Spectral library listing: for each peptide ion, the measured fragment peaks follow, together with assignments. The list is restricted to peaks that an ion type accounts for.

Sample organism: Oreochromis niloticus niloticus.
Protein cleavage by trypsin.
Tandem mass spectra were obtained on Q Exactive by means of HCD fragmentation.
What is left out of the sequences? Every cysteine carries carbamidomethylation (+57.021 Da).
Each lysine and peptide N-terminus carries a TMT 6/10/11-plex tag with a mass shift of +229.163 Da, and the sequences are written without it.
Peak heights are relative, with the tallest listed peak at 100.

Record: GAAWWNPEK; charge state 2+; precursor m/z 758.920
102.056 6 imm E
159.092 6 imm W
230.171 100 cleaved tag
287.192 10 b1
330.234 9 a2
358.229 15 b2
376.277 57 y1
401.273 4 a3
429.267 31 b3
505.318 5 y2
587.350 12 a4
602.373 37 y3
615.346 23 b4
716.417 14 y4
750.407 3 prec-NH3++
773.432 5 a5
801.427 12 b5
902.493 7 y5
Posterior probability: 99%

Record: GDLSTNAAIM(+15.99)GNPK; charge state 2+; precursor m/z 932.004
230.170 63 cleaved tag
287.191 4 b1
374.224 3 a2
376.275 14 y1
402.218 52 b2
473.328 91 y2
487.307 5 a3
515.302 14 b3
570.345 3 y3-NH3
574.339 3 a4
587.370 6 y3
602.334 15 b4
644.392 16 y4
675.387 5 a5
685.373 3 b5-H2O
703.383 6 b5
727.429 20 y5-CH4SO
789.428 6 a6
791.430 4 y5
817.424 18 b6
840.515 9 y6-CH4SO
860.468 7 a7
888.461 21 b7
900.005 100 prec-CH4SO++
911.551 7 y7-CH4SO
959.498 34 b8
982.589 4 y8-CH4SO
1044.586 12 a9
1072.581 17 b9
1096.627 3 y9-CH4SO
1097.625 4 y9-CH4SO 13C
1155.624 5 b10-CH4SO
1212.637 3 b11-CH4SO
1284.715 5 y11-CH4SO
1326.683 11 b12-CH4SO
1390.677 3 b12
1397.786 3 y12-CH4SO
Posterior probability: 99%

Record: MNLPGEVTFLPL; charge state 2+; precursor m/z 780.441
102.056 7 imm E
120.081 59 imm F
155.082 3 internal PG
183.113 8 internal VT-H2O
201.124 3 internal VT
211.145 2 y2-H2O
221.129 4 internal TF-CO
229.155 100 y2
230.171 8 cleaved tag
249.124 1 internal TF
284.125 18 internal PGE
333.215 1 a1
342.240 3 y3
361.212 5 b1
383.194 3 internal PGEV
447.259 1 a2
475.255 21 b2
560.345 13 a3
588.340 58 b3
742.413 9 b5
843.464 4 a6
871.456 29 b6
942.532 1 a7
970.521 10 b7
1053.561 15 b8-H2O
1071.573 12 b8
1190.649 6 a9
1200.635 4 b9-H2O
1218.638 7 b9
Posterior probability: 99%

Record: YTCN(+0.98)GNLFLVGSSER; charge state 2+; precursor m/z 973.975
112.087 6 imm R-NH3
120.081 14 imm F
136.076 5 imm Y
158.093 6 y1-NH3
175.119 38 y1
230.170 100 cleaved tag
304.161 3 y2
365.239 17 a1
374.166 3 y3-NH3
391.193 6 y3
393.233 29 b1
466.285 3 a2
494.280 8 b2
518.219 8 y5-NH3
535.247 14 y5
626.315 2 a3
634.315 9 y6
654.309 7 b3
747.398 6 y7
769.338 54 b4
894.466 2 y8
940.399 13 b6
965.463 7 prec-NH3++
1025.488 2 a7
1053.484 8 b7
1160.599 3 y11-H2O
1161.586 3 y11-NH3
1178.615 67 y11
1200.545 8 b8
1276.621 3 y12-NH3
1293.633 8 y12
1313.635 7 b9
1453.661 3 y13
1554.708 8 y14
1555.709 9 y14 13C
1556.747 3 b12
Posterior probability: 99%

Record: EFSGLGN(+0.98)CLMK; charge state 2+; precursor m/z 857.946
120.081 8 imm F
230.170 100 cleaved tag
331.217 10 a1
359.212 21 b1
376.275 30 y1
478.285 4 a2
506.282 9 b2
507.316 7 y2
575.305 6 b3-H2O
593.316 5 b3
620.400 5 y3
650.333 10 b4
735.422 7 a5
763.416 6 b5
780.431 20 y4
820.436 6 b6
895.456 4 y5
935.465 13 b7
952.473 5 y6
1095.496 3 b8
1122.578 4 y8
1356.670 3 y10
Posterior probability: 99%